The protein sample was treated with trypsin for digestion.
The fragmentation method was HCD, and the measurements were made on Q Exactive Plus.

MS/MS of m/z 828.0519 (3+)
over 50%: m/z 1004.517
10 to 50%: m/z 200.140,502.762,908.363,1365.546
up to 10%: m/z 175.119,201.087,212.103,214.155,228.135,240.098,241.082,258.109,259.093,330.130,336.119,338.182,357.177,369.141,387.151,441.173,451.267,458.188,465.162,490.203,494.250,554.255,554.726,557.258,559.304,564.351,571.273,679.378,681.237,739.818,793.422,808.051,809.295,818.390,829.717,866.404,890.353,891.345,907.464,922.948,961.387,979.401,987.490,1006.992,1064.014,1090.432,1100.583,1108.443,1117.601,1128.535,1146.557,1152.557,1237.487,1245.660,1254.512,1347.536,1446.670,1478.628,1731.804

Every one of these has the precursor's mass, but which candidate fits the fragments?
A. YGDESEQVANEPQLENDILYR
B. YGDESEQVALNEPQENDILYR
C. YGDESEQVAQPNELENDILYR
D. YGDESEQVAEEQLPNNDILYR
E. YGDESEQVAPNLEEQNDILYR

D; YGDESEQVAEEQLPNNDILYR.

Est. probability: 0.99
Fragment ions: {"y8": 1004.517, "y8(2+)": 502.762, "b8": 908.363, "b12": 1365.546, "int(QV-28)": 200.140, "b10": 1108.443, "b9": 979.401, "y9": 1117.601, "y7": 907.464, "b7": 809.295, "int(EQ)": 258.109, "y3": 451.267, "y6": 793.422, "int(QV)": 228.135, "y9(2+)": 559.304, "int(EQ-18)": 240.098, "b11": 1237.487, "y4": 564.351, "y8-17": 987.490, "int(AEEQ)": 458.188, "y2": 338.182, "y8-17(2+)": 494.250, "int(AE)": 201.087, "int(AEE)": 330.130, "int(EQV)": 357.177, "b13": 1478.628, "int(PN)": 212.103, "int(PNND)": 441.173, "y1": 175.119, "int(EE)": 259.093, "int(EE-18)": 241.082, "int(EEQ-18)": 369.141, "int(EEQ)": 387.151, "b8-18": 890.353, "b4": 465.162, "y5": 679.378, "y9-17": 1100.583, "b8-17": 891.345, "b6": 681.237, "b3": 336.119, "b12-18": 1347.536, "y10": 1245.660, "int(PNNDI)": 554.255, "b9-18": 961.387, "b10-18": 1090.432}